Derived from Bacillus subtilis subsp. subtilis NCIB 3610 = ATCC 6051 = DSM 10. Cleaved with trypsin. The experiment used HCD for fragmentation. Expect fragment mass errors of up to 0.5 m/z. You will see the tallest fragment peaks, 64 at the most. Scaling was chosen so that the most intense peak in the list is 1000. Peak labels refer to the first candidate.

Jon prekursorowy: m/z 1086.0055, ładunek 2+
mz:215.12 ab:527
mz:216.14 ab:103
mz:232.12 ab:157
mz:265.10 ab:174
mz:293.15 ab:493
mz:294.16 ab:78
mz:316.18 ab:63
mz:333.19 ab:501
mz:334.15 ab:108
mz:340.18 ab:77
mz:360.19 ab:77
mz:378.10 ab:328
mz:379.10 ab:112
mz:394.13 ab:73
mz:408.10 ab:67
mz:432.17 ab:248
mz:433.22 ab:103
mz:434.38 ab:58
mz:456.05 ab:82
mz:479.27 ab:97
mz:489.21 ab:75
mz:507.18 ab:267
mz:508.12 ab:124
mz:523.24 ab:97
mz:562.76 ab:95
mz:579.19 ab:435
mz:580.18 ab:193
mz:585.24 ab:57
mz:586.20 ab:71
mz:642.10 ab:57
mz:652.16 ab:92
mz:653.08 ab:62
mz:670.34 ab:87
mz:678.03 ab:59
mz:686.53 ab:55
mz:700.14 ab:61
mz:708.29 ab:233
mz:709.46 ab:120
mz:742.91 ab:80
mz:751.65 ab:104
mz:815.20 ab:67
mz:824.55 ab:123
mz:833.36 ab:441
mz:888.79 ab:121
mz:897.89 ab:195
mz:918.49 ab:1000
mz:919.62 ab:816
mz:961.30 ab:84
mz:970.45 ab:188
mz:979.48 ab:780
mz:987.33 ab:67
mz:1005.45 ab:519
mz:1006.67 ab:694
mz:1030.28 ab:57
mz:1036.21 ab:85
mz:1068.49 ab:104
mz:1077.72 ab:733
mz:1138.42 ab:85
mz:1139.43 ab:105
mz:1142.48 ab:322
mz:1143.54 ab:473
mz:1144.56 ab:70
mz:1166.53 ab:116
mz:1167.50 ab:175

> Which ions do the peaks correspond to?
y2 (232.12) | y3 (333.19) | y4 (432.17) | y5 (579.19) | y6 (708.29) | y8 (918.49) | y9 (1005.45) | y10 (1142.48) | y14++ (833.36) | b2 (215.12) | b3 (378.10) | b4 (507.18) | b5 (670.34) | b9 (1166.53) | y3-NH3 (316.18) | y9-H2O (987.33) | y10-H2O++ (562.76) | b3-H2O (360.19) | b4-H2O (489.21) | b5-H2O (652.16) | a4 (479.27) | a5 (642.10) | a9 (1138.42) | b3 13C (379.10) | y5 13C (580.18) | y6 13C (709.46)

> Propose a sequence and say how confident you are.
TLYEYEDDHSPIEFVTGR
Match confidence: confident

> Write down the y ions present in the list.
y2, y3, y4, y5, y6, y8, y9, y10 and y14.

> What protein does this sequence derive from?
GTP pyrophosphokinase YjbM (yjbM, O31611), residues 29 to 46.

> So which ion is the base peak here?
Peak m/z 918.49 -> y8: the last 8 residues (PIEFVTGR), charge 1+.

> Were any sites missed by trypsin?
Count: 0.